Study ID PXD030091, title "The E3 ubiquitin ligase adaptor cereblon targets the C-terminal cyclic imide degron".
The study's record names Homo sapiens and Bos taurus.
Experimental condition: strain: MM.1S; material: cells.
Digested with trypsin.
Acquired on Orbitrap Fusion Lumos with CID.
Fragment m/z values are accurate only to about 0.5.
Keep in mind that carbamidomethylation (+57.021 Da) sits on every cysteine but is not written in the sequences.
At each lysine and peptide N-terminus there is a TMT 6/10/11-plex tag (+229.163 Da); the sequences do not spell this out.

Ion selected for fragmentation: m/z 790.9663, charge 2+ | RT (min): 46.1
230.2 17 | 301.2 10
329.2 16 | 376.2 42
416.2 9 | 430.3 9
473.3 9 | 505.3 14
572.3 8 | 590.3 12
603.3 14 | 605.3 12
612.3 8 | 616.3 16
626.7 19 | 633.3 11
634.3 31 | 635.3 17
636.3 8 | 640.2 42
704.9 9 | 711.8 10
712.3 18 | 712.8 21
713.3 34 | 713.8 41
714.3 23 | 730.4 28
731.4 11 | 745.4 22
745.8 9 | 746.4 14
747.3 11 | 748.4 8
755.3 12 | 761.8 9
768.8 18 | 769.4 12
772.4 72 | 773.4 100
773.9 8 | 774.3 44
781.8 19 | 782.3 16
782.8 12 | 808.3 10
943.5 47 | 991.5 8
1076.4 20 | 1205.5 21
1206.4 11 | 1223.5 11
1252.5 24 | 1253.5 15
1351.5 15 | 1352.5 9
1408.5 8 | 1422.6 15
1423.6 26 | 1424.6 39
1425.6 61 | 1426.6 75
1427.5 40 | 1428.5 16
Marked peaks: y1 +K (376.2), y2 +E (505.3), y3 +E (634.3), y4 +K (991.5), y6 +TC (1252.5), y6²⁺ (626.7), b1 +V (329.2), b2 +T (430.3), b5 +CKE (1076.4), b6 +E (1205.5), b6²⁺ (603.3), a1 (301.2), precursor-H2O²⁺ (781.8), y3 isotope (635.3), b6 isotope (1206.4), y6 isotope (1253.5)
Candidate: VTCKEEK
Posterior probability: 0.99
PTMs: only the fixed ones
Mass error: -2.0 ppm
Matched intensity: 21%
Bonds covered: 6 of 6
Measured neutral mass: 1579.918 Da